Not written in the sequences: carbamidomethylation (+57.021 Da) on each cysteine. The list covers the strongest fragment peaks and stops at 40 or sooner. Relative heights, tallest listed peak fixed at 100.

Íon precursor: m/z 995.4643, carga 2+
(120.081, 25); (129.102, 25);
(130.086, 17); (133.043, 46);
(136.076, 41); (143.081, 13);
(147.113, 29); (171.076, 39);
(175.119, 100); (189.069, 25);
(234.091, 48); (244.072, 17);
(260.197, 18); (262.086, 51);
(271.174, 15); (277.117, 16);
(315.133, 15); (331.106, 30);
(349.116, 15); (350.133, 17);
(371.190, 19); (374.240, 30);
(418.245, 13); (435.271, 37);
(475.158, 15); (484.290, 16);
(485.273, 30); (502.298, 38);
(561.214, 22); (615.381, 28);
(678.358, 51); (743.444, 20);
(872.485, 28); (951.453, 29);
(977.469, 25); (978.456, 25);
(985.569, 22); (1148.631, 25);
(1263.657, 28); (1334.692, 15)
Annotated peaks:
- 129.102: y1-H2O+
- 130.086: y1-NH3+
- 133.043: a1+
- 136.076: immonium Y
- 147.113: y1+
- 234.091: a2+
- 244.072: b2-H2O+
- 260.197: y2+
- 262.086: b2+
- 331.106: b3-H2O+
- 349.116: b3+
- 350.133: int(YAD)
- 371.190: int(LEQ)
- 374.240: y3+
- 475.158: b5-H2O+
- 484.290: y4-H2O+
- 485.273: y4-NH3+
- 502.298: y4+
- 615.381: y5+
- 743.444: y6+
- 872.485: y7+
- 985.569: y8+
- 1148.631: y9+
- 1263.657: y10+
- 1334.692: y11+
First choice: CTSGSYADYLEQIQNLK
Chance of being right: 0.99
Formula: C85H132N22O31S
Monoisotopic mass: 1988.9150 Da
Matched intensity: 60%
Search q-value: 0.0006
Order not shown by the fragments: C1-T2, G4-Y6

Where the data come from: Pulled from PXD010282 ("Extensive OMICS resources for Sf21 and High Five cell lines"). Organisms in this study: Spodoptera frugiperda and Trichoplusia ni. Sample conditions: strain: Sf21; material: cells; extract: tryptic peptides, high pH reversed-phase prefractionated; method: MaxQuant Andromeda peak list, HCD FTMS. The digest was prepared with trypsin. Processing: isotope clusters collapsed and converted to charge 1; other peaks left as measured.